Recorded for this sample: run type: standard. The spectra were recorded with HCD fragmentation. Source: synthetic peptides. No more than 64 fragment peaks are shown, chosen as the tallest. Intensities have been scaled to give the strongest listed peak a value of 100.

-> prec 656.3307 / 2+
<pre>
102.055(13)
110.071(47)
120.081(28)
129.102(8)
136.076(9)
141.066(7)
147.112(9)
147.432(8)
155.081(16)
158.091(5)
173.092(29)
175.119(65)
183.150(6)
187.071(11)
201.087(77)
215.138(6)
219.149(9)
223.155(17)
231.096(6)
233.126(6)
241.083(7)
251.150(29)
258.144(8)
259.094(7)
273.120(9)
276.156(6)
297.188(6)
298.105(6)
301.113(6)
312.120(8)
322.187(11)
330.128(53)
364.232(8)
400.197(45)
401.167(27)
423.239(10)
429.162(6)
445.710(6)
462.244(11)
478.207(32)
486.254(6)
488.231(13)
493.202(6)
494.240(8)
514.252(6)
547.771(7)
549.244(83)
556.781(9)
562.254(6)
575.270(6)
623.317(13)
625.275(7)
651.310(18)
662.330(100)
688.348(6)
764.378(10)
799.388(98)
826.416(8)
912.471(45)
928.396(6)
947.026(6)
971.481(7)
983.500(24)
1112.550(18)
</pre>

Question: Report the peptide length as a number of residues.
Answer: Length: 12 residues.

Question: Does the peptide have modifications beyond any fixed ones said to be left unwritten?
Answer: The answer is no.

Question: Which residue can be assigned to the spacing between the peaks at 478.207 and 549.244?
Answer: They sit 71.037 apart, and that matches alanine (A) (residue mass 71.037).

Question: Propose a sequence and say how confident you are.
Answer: AQEALHLAGMDR (0.90)

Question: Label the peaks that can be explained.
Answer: E immonium 102.055, H immonium 110.071, y1-NH3 158.091, internal-EA-CO 173.092, y1 175.119, internal-EA 201.087, internal-LH-CO 223.155, internal-LH 251.150, y2-NH3 273.120, b3-NH3 312.120, internal-ALH 322.187, internal-LHL 364.232, y7(2+) 400.197, y4 478.207, y10-H2O(2+) 547.771, y5 549.244, y10(2+) 556.781, y6 662.330, y7 799.388, y8 912.471, y9 983.500, y10 1112.550

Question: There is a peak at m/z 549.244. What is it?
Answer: m/z 549.244 is assigned as y5, that is, the last 5 residues (AGMDR), charge 1+.

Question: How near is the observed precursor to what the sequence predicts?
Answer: m/z calculated: 656.3273. Resulting error: +5.1 ppm.

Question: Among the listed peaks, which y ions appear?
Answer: y1, y4, y5, y6, y7, y8, y9 and y10.

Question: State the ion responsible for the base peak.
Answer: The peak at m/z 662.330 is the ion y6, which here means the last 6 residues (LAGMDR), charge 1+.